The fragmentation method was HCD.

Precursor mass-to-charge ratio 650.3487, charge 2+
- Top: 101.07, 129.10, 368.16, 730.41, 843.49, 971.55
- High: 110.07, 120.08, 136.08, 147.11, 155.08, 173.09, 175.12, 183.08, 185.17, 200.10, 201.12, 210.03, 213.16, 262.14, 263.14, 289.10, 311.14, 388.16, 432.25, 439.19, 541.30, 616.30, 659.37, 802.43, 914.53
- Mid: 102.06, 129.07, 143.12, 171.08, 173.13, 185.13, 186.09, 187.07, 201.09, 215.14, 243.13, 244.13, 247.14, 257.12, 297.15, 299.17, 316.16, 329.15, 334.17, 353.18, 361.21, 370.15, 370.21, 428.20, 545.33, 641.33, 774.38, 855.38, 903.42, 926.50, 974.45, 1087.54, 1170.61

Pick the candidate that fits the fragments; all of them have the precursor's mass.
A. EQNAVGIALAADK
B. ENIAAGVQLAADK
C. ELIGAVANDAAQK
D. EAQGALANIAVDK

The answer is D, EAQGALANIAVDK.

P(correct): 0.99
Peak annotations: 971.55 -> y10; 730.41 -> y7; 843.49 -> y8; 101.07 -> imm. Q; 129.10 -> y1-H2O; 368.16 -> b4-H2O; 311.14 -> b3-H2O; 262.14 -> y2; 659.37 -> y6; 432.25 -> y4; 147.11 -> y1; 541.30 -> y11-H2O 2+; 914.53 -> y9; 183.08 -> b2-H2O; 200.10 -> int AQ; 439.19 -> b5-H2O; 173.09 -> a2; 129.07 -> int GA; 361.21 -> y3; 102.06 -> a1; 299.17 -> int LAN; 244.13 -> y2-H2O; 329.15 -> b3; 370.21 -> int QGAL; 545.33 -> y5; 257.12 -> int AQG; 185.13 -> int AL; 641.33 -> b7; 201.09 -> b2; 186.09 -> int QG